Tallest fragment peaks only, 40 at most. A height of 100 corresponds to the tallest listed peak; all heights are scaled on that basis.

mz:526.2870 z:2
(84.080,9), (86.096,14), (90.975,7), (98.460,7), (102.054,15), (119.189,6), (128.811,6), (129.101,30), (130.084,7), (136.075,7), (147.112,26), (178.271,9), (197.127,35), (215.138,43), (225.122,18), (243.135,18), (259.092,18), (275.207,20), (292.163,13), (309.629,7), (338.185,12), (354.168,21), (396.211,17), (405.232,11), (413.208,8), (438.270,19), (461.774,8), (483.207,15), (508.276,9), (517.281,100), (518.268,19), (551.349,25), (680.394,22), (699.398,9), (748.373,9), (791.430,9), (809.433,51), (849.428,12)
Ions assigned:
  517.281 prec-H2O 2+
  809.433 y(6)
  215.138 a(2)
  129.101 y(1)-H2O
  147.112 y(1)
  551.349 y(4)
  680.394 y(5)
  354.168 b(3)-H2O
  275.207 y(2)
  438.270 y(3)
  259.092 int(EE)
  243.135 b(2)
  225.122 b(2)-H2O
  396.211 y(6)-H2O 2+
  483.207 b(4)-H2O
  102.054 a(1)
  86.096 imm. L/I
  292.163 int(YK)
  405.232 y(6) 2+
  791.430 y(6)-H2O
  84.080 imm. K-NH3
  461.774 y(7) 2+
  136.075 imm. Y
  130.084 y(1)-NH3
Leading candidate: ELEELYKK, probability 0.99
Modified residues: none
Chemical formula: C48H78N10O16
Bond coverage: 7 of 7
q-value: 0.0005
Observed mass: 1050.559 Da
Residues the ladder does not order: none

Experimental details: Sample details: organism: Saccharomyces cerevisiae. Protease: trypsin. Fragmentation method: HCD.